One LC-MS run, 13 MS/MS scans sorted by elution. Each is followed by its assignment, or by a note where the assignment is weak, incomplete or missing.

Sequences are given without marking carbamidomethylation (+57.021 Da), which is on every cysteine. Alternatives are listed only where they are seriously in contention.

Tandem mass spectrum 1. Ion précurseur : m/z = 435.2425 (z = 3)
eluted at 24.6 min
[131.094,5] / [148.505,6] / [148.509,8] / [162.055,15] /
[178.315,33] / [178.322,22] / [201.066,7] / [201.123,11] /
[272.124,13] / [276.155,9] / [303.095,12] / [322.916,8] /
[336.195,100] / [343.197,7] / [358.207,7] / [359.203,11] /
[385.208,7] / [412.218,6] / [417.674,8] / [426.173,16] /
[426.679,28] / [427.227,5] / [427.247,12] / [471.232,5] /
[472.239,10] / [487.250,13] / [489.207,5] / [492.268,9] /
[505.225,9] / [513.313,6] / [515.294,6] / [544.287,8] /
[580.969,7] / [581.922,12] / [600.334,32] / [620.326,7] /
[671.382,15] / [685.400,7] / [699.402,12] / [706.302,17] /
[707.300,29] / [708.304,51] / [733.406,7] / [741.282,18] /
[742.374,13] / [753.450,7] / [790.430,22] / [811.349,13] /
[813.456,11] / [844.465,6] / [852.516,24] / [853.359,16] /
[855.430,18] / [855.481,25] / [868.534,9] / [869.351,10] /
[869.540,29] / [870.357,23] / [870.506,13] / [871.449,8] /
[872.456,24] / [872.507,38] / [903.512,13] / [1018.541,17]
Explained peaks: 131.09: z1, 515.29: z5, 685.40: z7, 813.46: z8, 492.27: c4, 620.33: c5, 733.41: c6, 790.43: c7, 903.51: c8, 1018.54: c9
Top candidate: HLHSQLGLDGVK
Match confidence: likely, 80%

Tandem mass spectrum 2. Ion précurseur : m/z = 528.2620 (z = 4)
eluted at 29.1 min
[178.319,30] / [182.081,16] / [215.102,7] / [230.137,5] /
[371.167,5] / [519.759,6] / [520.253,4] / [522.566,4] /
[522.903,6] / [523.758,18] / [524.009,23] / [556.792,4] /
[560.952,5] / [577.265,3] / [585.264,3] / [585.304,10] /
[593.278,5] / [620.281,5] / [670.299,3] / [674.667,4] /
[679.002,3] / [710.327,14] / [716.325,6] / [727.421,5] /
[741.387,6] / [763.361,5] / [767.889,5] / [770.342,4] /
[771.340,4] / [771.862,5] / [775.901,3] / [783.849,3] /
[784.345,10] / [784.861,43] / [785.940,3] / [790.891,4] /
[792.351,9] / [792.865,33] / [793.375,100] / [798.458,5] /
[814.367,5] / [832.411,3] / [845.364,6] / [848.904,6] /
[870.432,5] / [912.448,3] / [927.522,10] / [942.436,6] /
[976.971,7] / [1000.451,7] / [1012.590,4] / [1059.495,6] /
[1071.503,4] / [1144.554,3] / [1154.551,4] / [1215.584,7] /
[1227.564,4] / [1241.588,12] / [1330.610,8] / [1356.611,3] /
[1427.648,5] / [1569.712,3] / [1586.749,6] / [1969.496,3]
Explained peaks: 775.90: y13²⁺, 556.79: z9²⁺, 585.30: z10²⁺, 767.89: z13²⁺, 832.41: z14²⁺, 577.27: c5, 942.44: c8, 1227.56: c11, 790.89: c14²⁺, 912.45: c16²⁺, 976.97: c17²⁺, 770.34: b7-H2O, 523.76: prec-H2O⁴⁺, 524.01: prec-NH3⁴⁺, 771.34: b7-H2O isotope
Top candidate: EMGIEEVHGEVKPQDKER
Match confidence: probable, 90%
Error: +1.3 ppm; Order not shown by the fragments: E1-I4, E6-H8, E10-V11, K12-Q14, D15-K16

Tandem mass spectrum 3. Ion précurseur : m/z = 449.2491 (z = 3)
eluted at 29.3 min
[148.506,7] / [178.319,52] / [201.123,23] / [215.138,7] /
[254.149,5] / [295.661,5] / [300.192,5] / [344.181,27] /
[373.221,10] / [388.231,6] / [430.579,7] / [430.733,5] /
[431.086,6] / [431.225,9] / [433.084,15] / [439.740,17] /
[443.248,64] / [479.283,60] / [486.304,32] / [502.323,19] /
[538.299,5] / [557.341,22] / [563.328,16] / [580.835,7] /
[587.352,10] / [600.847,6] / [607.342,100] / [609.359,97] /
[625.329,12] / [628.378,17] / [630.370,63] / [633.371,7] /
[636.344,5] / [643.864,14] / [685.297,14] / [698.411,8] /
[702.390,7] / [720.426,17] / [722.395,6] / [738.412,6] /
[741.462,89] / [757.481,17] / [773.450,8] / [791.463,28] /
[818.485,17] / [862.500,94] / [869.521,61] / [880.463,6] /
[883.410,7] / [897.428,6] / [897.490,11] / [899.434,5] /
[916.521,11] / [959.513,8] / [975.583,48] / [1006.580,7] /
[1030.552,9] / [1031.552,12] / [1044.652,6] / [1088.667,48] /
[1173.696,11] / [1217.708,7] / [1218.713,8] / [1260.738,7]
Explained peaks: 295.66: y6²⁺, 388.23: z4, 702.39: z7, 916.52: z9, 1031.55: z10, 431.23: c4, 773.45: c7, 959.51: c9, 1030.55: c10, 738.41: b7-H2O, 443.25: prec-H2O³⁺
Top candidate: QAVDTIKADASVK
Match confidence: probable, 90%
Error: +0.4 ppm; Order not shown by the fragments: Q1-V3, T5-I6, A8-D9, S11-K13

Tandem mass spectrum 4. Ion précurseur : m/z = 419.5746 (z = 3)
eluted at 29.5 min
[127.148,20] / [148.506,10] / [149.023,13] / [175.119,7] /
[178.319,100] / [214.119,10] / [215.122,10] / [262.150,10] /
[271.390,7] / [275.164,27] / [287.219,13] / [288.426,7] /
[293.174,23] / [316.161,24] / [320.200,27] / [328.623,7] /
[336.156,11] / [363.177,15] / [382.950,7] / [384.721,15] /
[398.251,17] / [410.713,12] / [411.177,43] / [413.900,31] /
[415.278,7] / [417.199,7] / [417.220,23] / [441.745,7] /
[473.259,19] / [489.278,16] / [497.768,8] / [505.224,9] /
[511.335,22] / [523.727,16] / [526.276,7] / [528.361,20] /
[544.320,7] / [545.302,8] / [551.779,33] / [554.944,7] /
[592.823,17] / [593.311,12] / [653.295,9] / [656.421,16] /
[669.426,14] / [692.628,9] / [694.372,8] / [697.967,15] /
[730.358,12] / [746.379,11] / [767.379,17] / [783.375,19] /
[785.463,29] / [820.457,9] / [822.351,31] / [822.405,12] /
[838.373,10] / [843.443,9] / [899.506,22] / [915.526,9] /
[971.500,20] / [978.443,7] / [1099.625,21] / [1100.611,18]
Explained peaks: 175.12: y1, 262.15: y2, 489.28: y4, 746.38: y6, 1100.61: y9, 473.26: z4, 730.36: z6, 843.44: z7, 971.50: z8, 398.25: b3, 511.34: b4, 320.20: b5²⁺, 384.72: b6²⁺, 441.75: b7²⁺, 287.22: c2, 415.28: c3, 528.36: c4, 656.42: c5, 785.46: c6, 899.51: c7, 1099.63: c9, 413.90: prec-NH3³⁺
Top candidate: RLQIQENLSR
Match confidence: confident, 99%
Error: +1.8 ppm; Order not shown by the fragments: none

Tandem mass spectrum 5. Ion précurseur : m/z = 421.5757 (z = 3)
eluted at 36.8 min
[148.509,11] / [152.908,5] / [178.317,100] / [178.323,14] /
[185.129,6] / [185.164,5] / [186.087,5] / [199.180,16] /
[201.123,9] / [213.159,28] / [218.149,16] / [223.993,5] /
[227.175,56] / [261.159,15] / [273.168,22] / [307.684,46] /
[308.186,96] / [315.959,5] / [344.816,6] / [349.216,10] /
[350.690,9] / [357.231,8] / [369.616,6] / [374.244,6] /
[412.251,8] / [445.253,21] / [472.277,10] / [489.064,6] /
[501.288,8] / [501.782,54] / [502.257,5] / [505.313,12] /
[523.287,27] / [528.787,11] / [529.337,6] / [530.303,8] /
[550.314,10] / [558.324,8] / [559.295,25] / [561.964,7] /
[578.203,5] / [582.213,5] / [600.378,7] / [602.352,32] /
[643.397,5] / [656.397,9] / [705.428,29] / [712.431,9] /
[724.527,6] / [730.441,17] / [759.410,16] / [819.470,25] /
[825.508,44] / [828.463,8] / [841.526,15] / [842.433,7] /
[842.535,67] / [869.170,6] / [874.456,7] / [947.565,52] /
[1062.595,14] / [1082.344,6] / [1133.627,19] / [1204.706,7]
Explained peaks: 218.15: y2, 501.78: y9²⁺, 558.32: y10²⁺, 445.25: z4, 559.30: z5, 759.41: z7, 550.31: z10²⁺, 261.16: b2, 374.24: b3, 523.29: b9²⁺, 505.31: c4, 705.43: c6, 819.47: c7, 947.57: c8, 1062.60: c9, 1133.63: c10, 201.12: y2-NH3, 874.46: z8+H
Top candidate: FLLNTVNKDAK
Match confidence: confident, 99%
Error: +1.8 ppm; Order not shown by the fragments: T5-V6

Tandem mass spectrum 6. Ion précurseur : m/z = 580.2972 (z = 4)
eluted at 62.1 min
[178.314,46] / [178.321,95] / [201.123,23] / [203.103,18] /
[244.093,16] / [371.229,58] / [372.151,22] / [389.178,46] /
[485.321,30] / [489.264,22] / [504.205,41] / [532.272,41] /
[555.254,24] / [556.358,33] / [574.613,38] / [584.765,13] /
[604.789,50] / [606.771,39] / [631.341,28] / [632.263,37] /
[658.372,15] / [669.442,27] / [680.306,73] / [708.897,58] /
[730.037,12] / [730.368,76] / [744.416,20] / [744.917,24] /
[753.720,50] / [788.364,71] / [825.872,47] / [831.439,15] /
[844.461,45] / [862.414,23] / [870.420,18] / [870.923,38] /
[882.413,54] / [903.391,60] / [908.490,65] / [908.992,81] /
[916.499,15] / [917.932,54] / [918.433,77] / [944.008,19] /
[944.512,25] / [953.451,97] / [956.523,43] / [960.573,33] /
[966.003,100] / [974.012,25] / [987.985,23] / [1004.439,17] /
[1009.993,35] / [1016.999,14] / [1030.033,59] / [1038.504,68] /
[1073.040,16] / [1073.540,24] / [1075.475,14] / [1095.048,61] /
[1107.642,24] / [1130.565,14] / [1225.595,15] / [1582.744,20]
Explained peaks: 916.50: y18²⁺, 974.01: y19²⁺, 485.32: z5, 556.36: z6, 669.44: z7, 960.57: z10, 1107.64: z11, 658.37: z13²⁺, 708.90: z14²⁺, 844.46: z16²⁺, 908.49: z18²⁺, 966.00: z19²⁺, 1030.03: z20²⁺, 730.04: z21³⁺, 244.09: b2, 372.15: b3, 389.18: c3, 504.21: c4, 632.26: c6, 788.36: c7, 903.39: c8, 1004.44: c9, 1075.48: c10, 606.77: c11²⁺, 680.31: c12²⁺, 825.87: c15²⁺, 882.41: c16²⁺, 917.93: c17²⁺, 953.45: c18²⁺, 1009.99: c19²⁺, 1038.50: c20²⁺, 1095.05: c21²⁺, 730.37: c21³⁺, 908.99: z18²⁺ isotope, 918.43: c17²⁺ isotope
Top candidate: NEQDAGRDTAHFGPHLAALGLK
Match confidence: confident, 99%
Error: +1.4 ppm; Order not shown by the fragments: A5-G6, G13-H15

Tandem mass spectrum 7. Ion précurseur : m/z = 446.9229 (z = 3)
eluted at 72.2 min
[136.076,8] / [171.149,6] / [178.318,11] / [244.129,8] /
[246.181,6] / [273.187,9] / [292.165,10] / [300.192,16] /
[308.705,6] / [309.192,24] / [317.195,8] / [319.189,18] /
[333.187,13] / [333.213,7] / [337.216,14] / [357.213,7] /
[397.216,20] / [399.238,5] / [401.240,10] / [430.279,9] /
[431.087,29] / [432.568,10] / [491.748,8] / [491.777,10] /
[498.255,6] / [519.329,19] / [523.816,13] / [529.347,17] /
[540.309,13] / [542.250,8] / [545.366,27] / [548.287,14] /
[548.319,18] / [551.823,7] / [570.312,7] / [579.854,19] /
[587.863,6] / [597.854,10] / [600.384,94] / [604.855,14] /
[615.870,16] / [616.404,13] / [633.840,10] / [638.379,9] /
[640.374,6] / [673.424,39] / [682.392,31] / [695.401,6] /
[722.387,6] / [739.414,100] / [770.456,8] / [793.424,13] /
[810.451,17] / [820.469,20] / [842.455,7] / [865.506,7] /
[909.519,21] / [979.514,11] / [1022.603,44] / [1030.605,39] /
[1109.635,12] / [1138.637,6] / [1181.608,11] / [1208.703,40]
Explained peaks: 491.78: y8²⁺, 548.32: y9²⁺, 597.85: y10²⁺, 570.31: z5, 540.31: z9²⁺, 244.13: b3, 357.21: b4, 770.46: c7, 1138.64: c10, 682.39: y6-NH3, 1022.60: c9-H
Top candidate: SGVLPWLRPDAK
Match confidence: probable, 90%
Error: +1.0 ppm; Order not shown by the fragments: S1-G2, P5-L7, R8-D10, A11-K12
Likely interfering peptide: YKLPYGAVISVK, 3+, precursor 446.60. Ions: 246.18: y2, 292.17: b2, 333.21: y3, 545.37: y5, 616.40: y6, 673.42: y7, 722.39: b6, 793.42: b7

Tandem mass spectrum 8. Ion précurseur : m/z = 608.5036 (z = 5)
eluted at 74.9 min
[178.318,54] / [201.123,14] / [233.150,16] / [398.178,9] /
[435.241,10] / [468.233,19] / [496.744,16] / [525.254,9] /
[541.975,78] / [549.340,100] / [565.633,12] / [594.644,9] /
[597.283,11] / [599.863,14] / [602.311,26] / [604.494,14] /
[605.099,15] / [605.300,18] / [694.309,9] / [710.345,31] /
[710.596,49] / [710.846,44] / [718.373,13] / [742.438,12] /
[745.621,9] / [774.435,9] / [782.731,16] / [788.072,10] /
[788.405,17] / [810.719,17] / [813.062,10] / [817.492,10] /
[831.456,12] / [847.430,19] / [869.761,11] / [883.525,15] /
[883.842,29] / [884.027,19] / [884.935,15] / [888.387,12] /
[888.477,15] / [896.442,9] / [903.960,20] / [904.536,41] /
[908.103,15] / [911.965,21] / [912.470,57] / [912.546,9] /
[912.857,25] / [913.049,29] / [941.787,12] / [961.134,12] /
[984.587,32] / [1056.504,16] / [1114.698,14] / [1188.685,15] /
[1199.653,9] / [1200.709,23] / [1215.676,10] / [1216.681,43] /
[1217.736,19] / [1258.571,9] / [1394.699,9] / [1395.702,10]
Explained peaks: 788.07: y21³⁺, 565.63: z15³⁺, 594.64: z16³⁺, 782.73: z21³⁺, 201.12: b2, 694.31: c6, 888.39: c8, 1258.57: c11, 884.94: c16²⁺, 1056.50: c19²⁺, 813.06: c22³⁺, 896.44: c24³⁺, 961.13: c26³⁺, 602.31: y5-NH3, 605.10: prec-NH3⁵⁺, 605.30: prec-NH3⁵⁺ isotope, 788.41: y21³⁺ isotope
Top candidate: SITDMEHGEQISIPGRDIDEPVLHHGR
Match confidence: probable, 90%
Error: +4.6 ppm; Order not shown by the fragments: S1-I2, T3-E6, H7-G8, E9-I11, I13-R16, D17-D19, E20-V22, L23-H24, H25-G26

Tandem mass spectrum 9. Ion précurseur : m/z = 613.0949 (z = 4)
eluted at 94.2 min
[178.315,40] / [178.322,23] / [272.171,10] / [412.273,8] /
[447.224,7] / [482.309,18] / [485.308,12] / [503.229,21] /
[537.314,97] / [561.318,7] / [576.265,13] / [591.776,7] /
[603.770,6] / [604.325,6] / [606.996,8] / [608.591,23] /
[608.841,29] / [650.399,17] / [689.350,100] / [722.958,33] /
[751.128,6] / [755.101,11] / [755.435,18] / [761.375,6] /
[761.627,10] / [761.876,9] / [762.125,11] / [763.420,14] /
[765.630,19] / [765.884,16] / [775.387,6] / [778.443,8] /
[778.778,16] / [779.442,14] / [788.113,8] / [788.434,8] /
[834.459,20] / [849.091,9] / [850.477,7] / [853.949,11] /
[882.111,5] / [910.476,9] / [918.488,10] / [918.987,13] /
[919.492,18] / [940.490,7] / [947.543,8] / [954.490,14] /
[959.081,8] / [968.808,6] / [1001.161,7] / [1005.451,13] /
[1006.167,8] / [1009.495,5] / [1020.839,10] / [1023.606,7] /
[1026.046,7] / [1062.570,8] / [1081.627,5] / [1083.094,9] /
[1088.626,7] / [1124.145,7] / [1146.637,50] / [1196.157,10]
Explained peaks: 722.96: y13²⁺, 482.31: y13³⁺, 1088.63: y19²⁺, 755.10: y20³⁺, 412.27: z7²⁺, 959.08: z17²⁺, 1023.61: z18²⁺, 1124.15: z20²⁺, 1005.45: b9, 1026.05: c19²⁺, 1146.64: c21²⁺, 608.59: prec-H2O⁴⁺, 608.84: prec-NH3⁴⁺, 755.44: y20³⁺ isotope
Top candidate: EGSNEIFVEPAVIPQAVRPLKR
Match confidence: probable, 90%
Error: +0.7 ppm; Order not shown by the fragments: E1-G2, I6-E9, P10-Q15, A16-P19, L20-K21
Likely interfering peptide: FDLAEIPPAPR, 2+, precursor 613.33. Ions: 272.17: y2, 447.22: b4, 537.31: y5, 576.27: b5, 650.40: y6, 689.35: b6, 779.44: y7, 850.48: y8, 954.49: b9

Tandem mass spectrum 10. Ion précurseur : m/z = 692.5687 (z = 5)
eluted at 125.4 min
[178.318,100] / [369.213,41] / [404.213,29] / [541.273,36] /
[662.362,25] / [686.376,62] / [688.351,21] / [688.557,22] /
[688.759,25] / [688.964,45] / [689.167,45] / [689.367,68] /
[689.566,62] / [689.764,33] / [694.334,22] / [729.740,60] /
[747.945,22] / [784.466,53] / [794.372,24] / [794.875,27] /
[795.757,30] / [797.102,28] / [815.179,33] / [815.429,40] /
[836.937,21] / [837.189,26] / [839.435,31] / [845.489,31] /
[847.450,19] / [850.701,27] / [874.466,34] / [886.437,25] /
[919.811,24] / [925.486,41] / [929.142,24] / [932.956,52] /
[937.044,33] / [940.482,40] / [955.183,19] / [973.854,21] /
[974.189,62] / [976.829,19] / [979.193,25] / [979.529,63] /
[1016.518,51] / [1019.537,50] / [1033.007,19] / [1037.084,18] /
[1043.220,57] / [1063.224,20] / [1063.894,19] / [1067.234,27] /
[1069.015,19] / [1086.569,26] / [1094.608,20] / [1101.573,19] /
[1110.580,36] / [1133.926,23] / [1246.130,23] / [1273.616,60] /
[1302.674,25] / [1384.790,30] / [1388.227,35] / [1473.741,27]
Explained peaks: 784.47: y15²⁺, 797.10: y23³⁺, 979.19: y28³⁺, 686.38: z6, 747.95: z14²⁺, 937.04: z18²⁺, 1037.08: z20²⁺, 729.74: z21³⁺, 874.47: z25³⁺, 973.85: z28³⁺, 1019.54: z29³⁺, 919.81: b27³⁺, 404.21: c4, 541.27: c5, 839.44: c8, 940.48: c9, 1273.62: c12, 694.33: c13²⁺, 794.37: c15²⁺, 886.44: c17²⁺, 1033.01: c20²⁺, 1246.13: c24²⁺, 1302.67: c25²⁺, 925.49: c27³⁺, 1043.22: c30³⁺, 1110.58: c32³⁺, 688.96: prec-H2O⁵⁺, 689.17: prec-NH3⁵⁺, 689.37: prec-NH3⁵⁺ isotope, 689.57: prec-NH3⁵⁺ 2nd isotope, 689.76: prec-NH3⁵⁺ 3rd isotope, 794.88: c15²⁺ isotope, 974.19: z28³⁺ isotope, 979.53: y28³⁺ isotope
Top candidate: VSAEHGIQTFADNAEAIHGVDVIVLAVKPQAMK
Match confidence: confident, 99%
Error: +1.3 ppm; Order not shown by the fragments: V1-E4, G6-Q8, A11-D12, A14-E15, A16-I17, D21-V24, A26-V27, K28-Q30, A31-M32

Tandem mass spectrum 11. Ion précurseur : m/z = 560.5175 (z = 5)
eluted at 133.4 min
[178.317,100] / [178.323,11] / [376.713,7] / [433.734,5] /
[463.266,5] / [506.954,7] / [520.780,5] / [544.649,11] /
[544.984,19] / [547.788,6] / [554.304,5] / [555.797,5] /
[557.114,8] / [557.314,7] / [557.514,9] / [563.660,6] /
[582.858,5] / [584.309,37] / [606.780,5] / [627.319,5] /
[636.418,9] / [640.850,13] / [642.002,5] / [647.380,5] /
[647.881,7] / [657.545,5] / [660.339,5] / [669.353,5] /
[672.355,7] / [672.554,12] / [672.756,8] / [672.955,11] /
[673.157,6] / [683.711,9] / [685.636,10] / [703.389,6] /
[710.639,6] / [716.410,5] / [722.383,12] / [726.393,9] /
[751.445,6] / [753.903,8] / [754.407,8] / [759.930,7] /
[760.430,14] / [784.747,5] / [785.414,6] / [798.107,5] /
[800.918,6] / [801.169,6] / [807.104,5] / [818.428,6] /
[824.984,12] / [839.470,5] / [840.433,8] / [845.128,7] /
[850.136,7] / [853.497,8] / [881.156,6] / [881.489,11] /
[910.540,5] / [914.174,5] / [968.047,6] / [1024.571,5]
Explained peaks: 555.80: y9²⁺, 584.31: y10²⁺, 640.85: y11²⁺, 850.14: y23³⁺, 376.71: z6²⁺, 433.73: z7²⁺, 547.79: z9²⁺, 753.90: z13²⁺, 818.43: z14²⁺, 683.71: z18³⁺, 807.10: z22³⁺, 703.39: b13²⁺, 759.93: b14²⁺, 506.95: b14³⁺, 544.65: b15³⁺, 563.66: b16³⁺, 754.41: b21³⁺, 636.42: c6, 751.45: c7, 582.86: c11²⁺, 647.38: c12²⁺, 824.98: c15²⁺, 853.50: c16²⁺, 1024.57: c19²⁺, 726.39: c20³⁺, 881.16: c24³⁺, 716.41: b7-H2O, 557.11: prec-NH3⁵⁺, 544.98: b15³⁺ isotope, 557.31: prec-NH3⁵⁺ isotope, 557.51: prec-NH3⁵⁺ 2nd isotope, 647.88: c12²⁺ isotope, 881.49: c24³⁺ isotope
Top candidate: HIIALADTLKAEELLGLDNETILHR
Match confidence: probable, 90%
Error: +6.2 ppm; Order not shown by the fragments: H1-I2, A4-A6, T8-A11, L17-D18, I22-H24

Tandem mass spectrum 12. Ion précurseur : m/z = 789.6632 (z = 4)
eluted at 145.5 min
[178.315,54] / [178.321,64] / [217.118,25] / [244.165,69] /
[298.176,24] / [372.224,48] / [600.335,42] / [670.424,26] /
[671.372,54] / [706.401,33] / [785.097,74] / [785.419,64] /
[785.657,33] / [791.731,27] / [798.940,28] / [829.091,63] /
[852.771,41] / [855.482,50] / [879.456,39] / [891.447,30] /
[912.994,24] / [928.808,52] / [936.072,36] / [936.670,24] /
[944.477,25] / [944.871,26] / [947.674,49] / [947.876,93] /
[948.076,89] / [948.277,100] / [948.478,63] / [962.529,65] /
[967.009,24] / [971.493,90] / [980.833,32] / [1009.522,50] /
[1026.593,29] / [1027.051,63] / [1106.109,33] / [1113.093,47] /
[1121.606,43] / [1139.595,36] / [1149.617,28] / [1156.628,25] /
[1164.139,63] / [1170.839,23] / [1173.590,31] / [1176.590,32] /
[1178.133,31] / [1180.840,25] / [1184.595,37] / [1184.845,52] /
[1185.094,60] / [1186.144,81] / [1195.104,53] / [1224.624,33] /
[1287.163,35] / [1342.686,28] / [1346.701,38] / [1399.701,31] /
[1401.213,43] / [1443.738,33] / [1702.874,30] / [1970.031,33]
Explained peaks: 244.17: y2, 372.22: y3, 600.34: y5, 671.37: y6, 1156.63: y11, 967.01: z18²⁺, 1139.60: z21²⁺, 1399.70: z25²⁺, 829.09: b22³⁺, 852.77: b23³⁺, 928.81: b25³⁺, 971.49: b26³⁺, 879.46: c7, 1224.62: c10, 1195.10: c21²⁺, 1287.16: c23²⁺, 1401.21: c25²⁺, 1009.52: c27³⁺
Top candidate: NKVDIYETPFDNLHVITATAELADLQPK
Match confidence: probable, 90%
Error: +1.6 ppm; Order not shown by the fragments: N1-V3, D4-E7, T8-F10, D11-T17, A18-E21, D24-L25

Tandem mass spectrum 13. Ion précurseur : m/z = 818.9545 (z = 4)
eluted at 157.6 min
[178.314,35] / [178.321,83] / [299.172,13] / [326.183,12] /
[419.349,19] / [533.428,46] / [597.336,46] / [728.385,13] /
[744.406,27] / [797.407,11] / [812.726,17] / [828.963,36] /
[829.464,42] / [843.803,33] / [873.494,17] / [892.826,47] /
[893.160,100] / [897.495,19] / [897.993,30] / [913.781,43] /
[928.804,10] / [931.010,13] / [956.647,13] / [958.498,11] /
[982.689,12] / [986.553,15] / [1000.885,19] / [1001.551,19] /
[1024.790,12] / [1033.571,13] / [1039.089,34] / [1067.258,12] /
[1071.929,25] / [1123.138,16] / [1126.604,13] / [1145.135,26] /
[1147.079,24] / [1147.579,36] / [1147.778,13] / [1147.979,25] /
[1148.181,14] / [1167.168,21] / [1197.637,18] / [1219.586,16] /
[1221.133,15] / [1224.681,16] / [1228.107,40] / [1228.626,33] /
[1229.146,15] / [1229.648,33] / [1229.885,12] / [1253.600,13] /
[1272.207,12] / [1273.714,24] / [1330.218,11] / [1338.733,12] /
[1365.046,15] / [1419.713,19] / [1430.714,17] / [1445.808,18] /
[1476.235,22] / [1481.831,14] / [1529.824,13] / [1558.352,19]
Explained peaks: 597.34: y5, 299.17: y5²⁺, 744.41: y6, 958.50: y8, 728.39: z6, 1126.60: z10, 1197.64: z11, 873.49: z16²⁺, 931.01: z17²⁺, 1272.21: z24²⁺, 1067.26: z30³⁺, 843.80: b25³⁺, 1338.73: b26²⁺, 892.83: b26³⁺, 1033.57: b30³⁺, 986.55: c10, 828.96: c16²⁺, 897.50: c17²⁺, 1039.09: c20²⁺, 1273.71: c25²⁺, 1558.35: c30²⁺, 1481.83: z14+H, 1330.22: b26-NH3²⁺, 829.46: c16²⁺ isotope, 893.16: b26³⁺ isotope, 897.99: c17²⁺ isotope
Top candidate: GTVVELDALADAIKDKHLIGAAIDVFPVEPR
Match confidence: probable, 90%
Error: +2.2 ppm; Order not shown by the fragments: T2-D7, A8-A10, D11-K14, L18-G20, A22-I23, D24-V25, P27-P30

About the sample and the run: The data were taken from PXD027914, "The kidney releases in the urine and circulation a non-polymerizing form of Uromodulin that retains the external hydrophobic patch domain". The peptides come from proteins digested with trypsin. The technique used to fragment the peptides was EThcD.